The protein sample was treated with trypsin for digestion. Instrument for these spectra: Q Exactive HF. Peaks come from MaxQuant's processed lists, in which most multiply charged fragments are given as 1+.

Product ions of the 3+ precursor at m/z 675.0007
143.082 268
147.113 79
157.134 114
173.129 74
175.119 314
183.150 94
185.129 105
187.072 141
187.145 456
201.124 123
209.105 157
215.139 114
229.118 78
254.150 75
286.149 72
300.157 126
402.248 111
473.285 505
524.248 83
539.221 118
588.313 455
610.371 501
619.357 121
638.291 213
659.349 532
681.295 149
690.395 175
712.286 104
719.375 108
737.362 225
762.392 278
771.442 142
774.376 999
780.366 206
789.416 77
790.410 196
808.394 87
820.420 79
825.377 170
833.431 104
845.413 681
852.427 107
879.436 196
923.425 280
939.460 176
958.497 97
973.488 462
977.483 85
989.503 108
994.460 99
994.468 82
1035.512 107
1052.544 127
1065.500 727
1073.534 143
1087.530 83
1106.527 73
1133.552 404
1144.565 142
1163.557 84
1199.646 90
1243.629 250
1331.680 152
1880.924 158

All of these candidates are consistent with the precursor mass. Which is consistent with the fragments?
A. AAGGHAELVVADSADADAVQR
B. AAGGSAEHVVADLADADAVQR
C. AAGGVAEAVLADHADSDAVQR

B. Matched b and y ions by option: 10 for A, 17 for B and 6 for C.

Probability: 0.99
Peak assignments:
143.08: b2
157.13: int LA-CO
175.12: y1
185.13: int LA
187.07: int AD
201.12: int DL-CO
229.12: int DL
286.15: y2-NH3
300.16: int ADL
402.25: y3
473.29: y4
524.25: b12-H2O(2+)
588.31: y5
659.35: y6
681.30: b8
774.38: y7
780.37: b9
845.41: y8
879.44: b10
958.50: y9
1065.50: b12
1073.53: y10
1144.57: y11
1243.63: y12
1880.92: y19